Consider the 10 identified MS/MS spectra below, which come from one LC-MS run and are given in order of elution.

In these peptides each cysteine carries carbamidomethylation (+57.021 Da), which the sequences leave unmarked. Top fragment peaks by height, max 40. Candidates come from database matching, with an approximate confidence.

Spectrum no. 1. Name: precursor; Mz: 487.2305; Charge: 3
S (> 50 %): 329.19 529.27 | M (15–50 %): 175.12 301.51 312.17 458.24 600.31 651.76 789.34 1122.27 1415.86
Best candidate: KANSDSADAAAEPGR (probable)
Calculated mass: 1458.6699 Da
Precursor mass error: -0.2 ppm
Intensity explained: 78%
Bonds covered: 6 of 14
Protein: DUF4191 domain-containing protein (OGH68_09685, A0ABY6I4H3)
Neutral mass: 1458.670 Da
Peak identities: 175.12 -> y1; 329.19 -> y3; 458.24 -> y4; 529.27 -> y5; 600.31 -> y6; 789.34 -> b8; 312.17 -> y3-NH3

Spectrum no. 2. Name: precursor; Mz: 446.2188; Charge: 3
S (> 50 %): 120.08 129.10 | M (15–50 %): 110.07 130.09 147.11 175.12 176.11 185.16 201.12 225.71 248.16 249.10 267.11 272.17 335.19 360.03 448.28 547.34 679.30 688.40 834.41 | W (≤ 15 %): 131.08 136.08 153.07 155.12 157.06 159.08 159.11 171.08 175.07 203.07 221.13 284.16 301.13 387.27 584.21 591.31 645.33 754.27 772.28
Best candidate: EHYGDTSVLSTK (confident)
Calculated mass: 1335.6307 Da
Precursor mass error: +2.9 ppm
Intensity explained: 44%
Bonds covered: 6 of 11
Protein: Pyruvate carboxylase (OGH68_01335, A0ABY6HZW2)
Neutral mass: 1335.635 Da
Peak identities: 147.11 -> y1; 248.16 -> y2; 335.19 -> y3; 448.28 -> y4; 547.34 -> y5; 267.11 -> b2; 129.10 -> y1-H2O; 130.09 -> y1-NH3; 249.10 -> b2-H2O; 584.21 -> b5-H2O; 772.28 -> b7-H2O; 110.07 -> Imm-H; 136.08 -> Imm-Y

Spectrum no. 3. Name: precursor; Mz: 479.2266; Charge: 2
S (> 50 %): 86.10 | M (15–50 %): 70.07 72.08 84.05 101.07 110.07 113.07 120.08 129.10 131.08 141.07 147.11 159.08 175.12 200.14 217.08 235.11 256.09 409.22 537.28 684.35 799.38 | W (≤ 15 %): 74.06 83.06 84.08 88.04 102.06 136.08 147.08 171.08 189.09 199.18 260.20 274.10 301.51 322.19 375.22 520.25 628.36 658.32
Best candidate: ASDFQSFR (confident)
Calculated mass: 956.4352 Da
Precursor mass error: +3.6 ppm
Intensity explained: 53%
Bonds covered: 6 of 7
Neutral mass: 956.439 Da
Peak identities: 175.12 -> y1; 322.19 -> y2; 409.22 -> y3; 537.28 -> y4; 684.35 -> y5; 799.38 -> y6; 159.08 -> b2; 274.10 -> b3; 520.25 -> y4-NH3; 141.07 -> b2-H2O; 256.09 -> b3-H2O; 131.08 -> a2; 235.11 -> int. SF; 84.05 -> Imm-Q-NH3; 88.04 -> Imm-D; 101.07 -> Imm-Q; 120.08 -> Imm-F

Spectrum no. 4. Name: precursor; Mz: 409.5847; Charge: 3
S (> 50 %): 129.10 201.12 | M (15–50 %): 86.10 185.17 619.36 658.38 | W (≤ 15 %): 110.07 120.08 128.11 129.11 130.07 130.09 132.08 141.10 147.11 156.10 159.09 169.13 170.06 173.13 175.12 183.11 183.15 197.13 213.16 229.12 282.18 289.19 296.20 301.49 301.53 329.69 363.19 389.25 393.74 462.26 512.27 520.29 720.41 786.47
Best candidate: DILVKPVVSEK (confident)
Calculated mass: 1225.7282 Da
Precursor mass error: +3.3 ppm
Intensity explained: 71%
Bonds covered: 6 of 10
Neutral mass: 1225.732 Da
Peak identities: 147.11 -> y1; 363.19 -> y3; 462.26 -> y4; 658.38 -> y6; 329.69 -> y6++; 786.47 -> y7; 393.74 -> y7++; 229.12 -> b2; 129.10 -> y1-H2O; 130.09 -> y1-NH3; 201.12 -> a2; 169.13 -> int. PV-CO; 185.17 -> int. LV-CO; 197.13 -> int. PV; 213.16 -> int. LV; 296.20 -> int. PVV; 512.27 -> int. PVVSE; 86.10 -> Imm-L/I

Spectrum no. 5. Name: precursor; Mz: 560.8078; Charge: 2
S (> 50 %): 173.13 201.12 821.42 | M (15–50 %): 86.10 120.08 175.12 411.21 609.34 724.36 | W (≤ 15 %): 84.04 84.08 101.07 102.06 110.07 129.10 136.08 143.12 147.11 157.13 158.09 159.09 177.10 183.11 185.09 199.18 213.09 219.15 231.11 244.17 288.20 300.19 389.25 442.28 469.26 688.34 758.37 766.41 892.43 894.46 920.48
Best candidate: TVVPDGYTLR (probable)
Calculated mass: 1119.5924 Da
Precursor mass error: +7.7 ppm
Intensity explained: 77%
Bonds covered: 7 of 9
Neutral mass: 1119.601 Da
Peak identities: 175.12 -> y1; 288.20 -> y2; 389.25 -> y3; 609.34 -> y5; 724.36 -> y6; 821.42 -> y7; 411.21 -> y7++; 920.48 -> y8; 201.12 -> b2; 300.19 -> b3; 158.09 -> y1-NH3; 183.11 -> b2-H2O; 173.13 -> a2; 185.09 -> int. PD-CO; 213.09 -> int. PD; 86.10 -> Imm-L/I; 136.08 -> Imm-Y

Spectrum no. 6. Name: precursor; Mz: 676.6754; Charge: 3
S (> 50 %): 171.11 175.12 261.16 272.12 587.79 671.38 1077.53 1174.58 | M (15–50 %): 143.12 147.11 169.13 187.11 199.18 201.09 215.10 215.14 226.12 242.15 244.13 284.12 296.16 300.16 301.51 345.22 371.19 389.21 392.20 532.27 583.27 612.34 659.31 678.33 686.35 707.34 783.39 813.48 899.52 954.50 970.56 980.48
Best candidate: VAEALGAAGNPPSSVDTVMNK (confident)
Calculated mass: 2026.9994 Da
Precursor mass error: +2.5 ppm
Intensity explained: 58%
Bonds covered: 11 of 20
Neutral mass: 2027.004 Da
Peak identities: 147.11 -> y1; 261.16 -> y2; 392.20 -> y3; 707.34 -> y6; 980.48 -> y9; 1077.53 -> y10; 1174.58 -> y11; 587.79 -> y11++; 171.11 -> b2; 300.16 -> b3; 371.19 -> b4; 612.34 -> b7; 244.13 -> y2-NH3; 143.12 -> a2; 187.11 -> int. SV; 201.09 -> int. AE; 215.10 -> int. VD; 242.15 -> int. ALG; 272.12 -> int. AEA; 583.27 -> int. PPSSVD

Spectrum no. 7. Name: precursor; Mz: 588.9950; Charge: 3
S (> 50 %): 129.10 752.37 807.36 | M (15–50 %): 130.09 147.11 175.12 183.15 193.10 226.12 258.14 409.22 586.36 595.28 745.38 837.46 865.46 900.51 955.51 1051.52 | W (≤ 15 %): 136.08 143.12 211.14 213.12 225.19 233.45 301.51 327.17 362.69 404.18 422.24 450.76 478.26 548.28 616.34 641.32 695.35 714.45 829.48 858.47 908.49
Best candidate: YRDLFGIADKPQTIK (confident)
Calculated mass: 1763.9570 Da
Precursor mass error: +3.5 ppm
Intensity explained: 43%
Bonds covered: 8 of 14
Neutral mass: 1763.963 Da
Peak identities: 147.11 -> y1; 586.36 -> y5; 714.45 -> y6; 829.48 -> y7; 900.51 -> y8; 450.76 -> y8++; 548.28 -> b4; 695.35 -> b5; 752.37 -> b6; 865.46 -> b7; 1051.52 -> b9; 129.10 -> y1-H2O; 130.09 -> y1-NH3; 327.17 -> int. PQT; 136.08 -> Imm-Y

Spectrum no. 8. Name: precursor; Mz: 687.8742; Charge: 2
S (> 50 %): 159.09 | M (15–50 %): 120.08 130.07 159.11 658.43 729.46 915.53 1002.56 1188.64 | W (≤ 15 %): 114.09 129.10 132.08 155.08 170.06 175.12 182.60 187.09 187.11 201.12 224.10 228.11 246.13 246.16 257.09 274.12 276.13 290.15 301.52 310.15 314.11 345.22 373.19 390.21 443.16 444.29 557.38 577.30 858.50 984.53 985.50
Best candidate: SVWSGEATLVVAR (confident)
Calculated mass: 1373.7303 Da
Precursor mass error: +2.6 ppm
Intensity explained: 71%
Bonds covered: 11 of 12
Protein: ATP synthase epsilon chain (atpC, A0ABY6ICH5)
Neutral mass: 1373.734 Da
Peak identities: 175.12 -> y1; 246.16 -> y2; 345.22 -> y3; 444.29 -> y4; 557.38 -> y5; 658.43 -> y6; 729.46 -> y7; 858.50 -> y8; 915.53 -> y9; 1002.56 -> y10; 1188.64 -> y11; 187.11 -> b2; 373.19 -> b3; 159.11 -> a2; 274.12 -> int. WS; 159.09 -> Imm-W

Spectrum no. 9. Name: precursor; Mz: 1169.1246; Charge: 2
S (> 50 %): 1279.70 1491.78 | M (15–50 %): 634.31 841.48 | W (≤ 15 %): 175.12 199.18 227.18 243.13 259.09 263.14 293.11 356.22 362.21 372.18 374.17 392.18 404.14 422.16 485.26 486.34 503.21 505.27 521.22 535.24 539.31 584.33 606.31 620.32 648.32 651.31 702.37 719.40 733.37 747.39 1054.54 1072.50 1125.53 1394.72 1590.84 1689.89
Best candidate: ILEEYVVPDPQNVPEEVLVR (confident)
Calculated mass: 2336.2264 Da
Precursor mass error: +3.5 ppm
Intensity explained: 83%
Bonds covered: 11 of 19
Neutral mass: 2336.235 Da
Peak identities: 175.12 -> y1; 486.34 -> y4; 841.48 -> y7; 1279.70 -> y11; 1394.72 -> y12; 1491.78 -> y13; 1590.84 -> y14; 1689.89 -> y15; 227.18 -> b2; 356.22 -> b3; 485.26 -> b4; 648.32 -> b5; 747.39 -> b6; 199.18 -> a2; 243.13 -> int. LE; 259.09 -> int. EE; 263.14 -> int. YV; 293.11 -> int. EY; 362.21 -> int. YVV; 372.18 -> int. LEE; 374.17 -> int. EYV-H2O; 392.18 -> int. EYV; 404.14 -> int. EEY-H2O; 422.16 -> int. EEY; 521.22 -> int. EEYV; 535.24 -> int. LEEY; 651.31 -> int. PDPQNV

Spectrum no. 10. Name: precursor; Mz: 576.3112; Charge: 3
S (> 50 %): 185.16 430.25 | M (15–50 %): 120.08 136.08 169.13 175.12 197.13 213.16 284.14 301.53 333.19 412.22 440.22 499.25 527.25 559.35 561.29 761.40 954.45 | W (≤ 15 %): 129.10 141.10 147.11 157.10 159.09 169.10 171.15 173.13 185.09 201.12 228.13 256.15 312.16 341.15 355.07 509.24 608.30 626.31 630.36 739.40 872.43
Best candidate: VISPADGVVQSIMPWK (probable)
Calculated mass: 1725.9124 Da
Precursor mass error: -0.4 ppm
Intensity explained: 44%
Bonds covered: 7 of 15
Protein: Phosphatidylserine decarboxylase proenzyme (psd, A0ABY6II08)
Neutral mass: 1725.912 Da
Peak identities: 147.11 -> y1; 333.19 -> y2; 430.25 -> y3; 561.29 -> y4; 761.40 -> y6; 213.16 -> b2; 739.40 -> b8; 129.10 -> y1-H2O; 872.43 -> y7-NH3; 185.16 -> a2; 341.15 -> int. PADG; 440.22 -> int. PADGV; 159.09 -> Imm-W

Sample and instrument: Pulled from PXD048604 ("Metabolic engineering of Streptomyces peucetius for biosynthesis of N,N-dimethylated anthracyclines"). Sampled organism(s): Streptomyces peucetius subsp. caesius. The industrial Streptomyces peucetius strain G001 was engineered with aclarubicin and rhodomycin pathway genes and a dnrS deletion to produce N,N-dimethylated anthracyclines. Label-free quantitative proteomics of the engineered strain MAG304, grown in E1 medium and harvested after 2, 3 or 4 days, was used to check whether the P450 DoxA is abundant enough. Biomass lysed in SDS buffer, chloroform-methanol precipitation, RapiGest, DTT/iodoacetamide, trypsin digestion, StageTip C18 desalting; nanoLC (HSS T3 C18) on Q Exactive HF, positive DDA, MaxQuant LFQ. Digestion enzyme: trypsin. Fragment spectra were generated by HCD and measured on Q Exactive HF.